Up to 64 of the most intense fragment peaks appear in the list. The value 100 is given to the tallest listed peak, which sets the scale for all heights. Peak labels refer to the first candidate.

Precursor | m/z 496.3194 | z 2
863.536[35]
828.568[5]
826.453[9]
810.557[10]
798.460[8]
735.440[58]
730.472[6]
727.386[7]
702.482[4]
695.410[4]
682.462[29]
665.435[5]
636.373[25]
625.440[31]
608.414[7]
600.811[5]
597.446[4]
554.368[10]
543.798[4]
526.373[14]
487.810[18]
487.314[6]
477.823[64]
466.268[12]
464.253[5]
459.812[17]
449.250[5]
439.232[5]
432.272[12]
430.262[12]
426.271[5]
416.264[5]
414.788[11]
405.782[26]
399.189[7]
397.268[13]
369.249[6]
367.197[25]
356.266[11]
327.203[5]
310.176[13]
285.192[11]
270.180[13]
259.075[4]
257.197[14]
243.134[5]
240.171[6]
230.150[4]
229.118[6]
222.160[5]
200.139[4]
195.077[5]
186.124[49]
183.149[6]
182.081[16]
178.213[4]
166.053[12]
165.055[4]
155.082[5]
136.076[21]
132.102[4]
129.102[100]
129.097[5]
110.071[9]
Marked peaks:
182.081 y1 +Y
310.176 y2 +K
367.197 y3 +G
466.268 y4 +V
636.373 y6 +GI
735.440 y7 +V
863.536 y8 +K
432.272 y8++
257.197 b2 +KK
356.266 b3 +V
526.373 b5 +GI
625.440 b6 +V
682.462 b7 +G
810.557 b8 +K
405.782 b8++
240.171 b2-NH3
608.414 b6-NH3
665.435 b7-NH3
397.268 b8-NH3++
597.446 a6
487.314 precursor-H2O++
487.810 precursor-NH3++
186.124 internal-GK
270.180 internal-VGI
285.192 internal-KVG
327.203 internal-GIVG
369.249 internal-VGIV
136.076 immonium Y
Assignment: KKVGIVGKY, 99%
PTMs: none
Elemental formula: C47H82N12O11
Share of listed intensity explained: 57%
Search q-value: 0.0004
Source protein: Large ribosomal subunit protein eL43 (RPL37A, P61513)
Location: 6-14
Species: Homo sapiens
Measured neutral mass: 990.624 Da

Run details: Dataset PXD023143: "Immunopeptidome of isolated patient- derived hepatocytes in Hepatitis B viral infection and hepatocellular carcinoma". The analysed material came from Homo sapiens. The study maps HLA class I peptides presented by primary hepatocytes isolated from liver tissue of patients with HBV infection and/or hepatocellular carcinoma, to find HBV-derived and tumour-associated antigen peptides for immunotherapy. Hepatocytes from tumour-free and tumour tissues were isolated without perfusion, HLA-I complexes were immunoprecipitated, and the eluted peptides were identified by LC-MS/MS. Which protease was used? None; the peptides were measured undigested. Note that the data were acquired on Orbitrap Fusion Lumos with HCD fragmentation.